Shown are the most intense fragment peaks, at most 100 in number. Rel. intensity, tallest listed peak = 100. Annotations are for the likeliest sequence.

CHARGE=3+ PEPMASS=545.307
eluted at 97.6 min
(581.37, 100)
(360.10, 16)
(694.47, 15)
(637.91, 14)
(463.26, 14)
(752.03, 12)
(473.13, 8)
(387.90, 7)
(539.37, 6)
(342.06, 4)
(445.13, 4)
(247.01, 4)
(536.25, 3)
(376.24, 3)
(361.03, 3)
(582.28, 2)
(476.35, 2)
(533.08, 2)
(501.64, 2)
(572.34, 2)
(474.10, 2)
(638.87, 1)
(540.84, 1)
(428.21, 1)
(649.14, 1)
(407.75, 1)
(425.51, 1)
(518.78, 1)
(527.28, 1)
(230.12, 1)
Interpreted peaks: 376.24 -> y1 +K[+229.1629], 533.08 -> y7^2+, 581.37 -> y8^2+ +P, 387.90 -> y8^3+, 637.91 -> y9^2+ +L, 694.47 -> y10^2+ +L, 463.26 -> y10^3+, 752.03 -> y11^2+ +D, 247.01 -> b2 +MD, 360.10 -> b3 +L, 473.13 -> b4 +L, 445.13 -> a4, 539.37 -> precursor-H2O^3+, 361.03 -> b3 isotope, 474.10 -> b4 isotope
Interpretation: MDLLPLHMGLHK[+229.1629], 99%
Mods: a TMT 6/10/11-plex tag on K12
Molecular formula: C71[13C]4H125N18[15N]O17S2
Calculated mass: 1632.9047 Da
Matched intensity: 89%
Protein match: Protein-glutamine gamma-glutamyltransferase 2 (TGM2, P21980)
Order not fixed by the main ion series: L6-H11

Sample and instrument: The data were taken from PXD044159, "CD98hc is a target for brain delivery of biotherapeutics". Source species: Homo sapiens. Peptides were generated by digestion with trypsin. Recorded with CID fragmentation (instrument: Orbitrap Fusion). The fragment scans are low resolution (about ±0.5 m/z).